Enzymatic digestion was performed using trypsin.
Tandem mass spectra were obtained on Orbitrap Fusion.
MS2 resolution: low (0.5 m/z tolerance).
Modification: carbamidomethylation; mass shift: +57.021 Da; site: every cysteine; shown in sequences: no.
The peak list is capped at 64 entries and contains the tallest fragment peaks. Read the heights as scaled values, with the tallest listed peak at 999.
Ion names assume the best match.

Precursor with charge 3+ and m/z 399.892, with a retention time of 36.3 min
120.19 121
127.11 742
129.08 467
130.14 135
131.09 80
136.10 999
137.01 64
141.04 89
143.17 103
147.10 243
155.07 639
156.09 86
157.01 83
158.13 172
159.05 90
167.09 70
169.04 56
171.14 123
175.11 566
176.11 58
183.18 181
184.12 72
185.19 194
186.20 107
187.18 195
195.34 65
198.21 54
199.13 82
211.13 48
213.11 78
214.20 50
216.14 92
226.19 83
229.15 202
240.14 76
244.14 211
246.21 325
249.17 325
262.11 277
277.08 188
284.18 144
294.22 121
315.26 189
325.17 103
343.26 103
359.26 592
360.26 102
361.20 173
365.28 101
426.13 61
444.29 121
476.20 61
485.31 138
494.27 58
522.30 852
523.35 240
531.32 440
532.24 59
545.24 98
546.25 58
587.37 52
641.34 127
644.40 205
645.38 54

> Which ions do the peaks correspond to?
y1 = 175.11, y2 = 246.21, y3 = 359.26, y4 = 522.30, b3++ = 167.09, y2-NH3 = 229.15, b3-H2O = 315.26, b4-H2O = 444.29, y1-NH3 or b3-H2O++ = 158.13, imm. Y = 136.10, y3 13C = 360.26, y4 13C = 523.35

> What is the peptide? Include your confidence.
{"FKGETIYLAR": 0.98}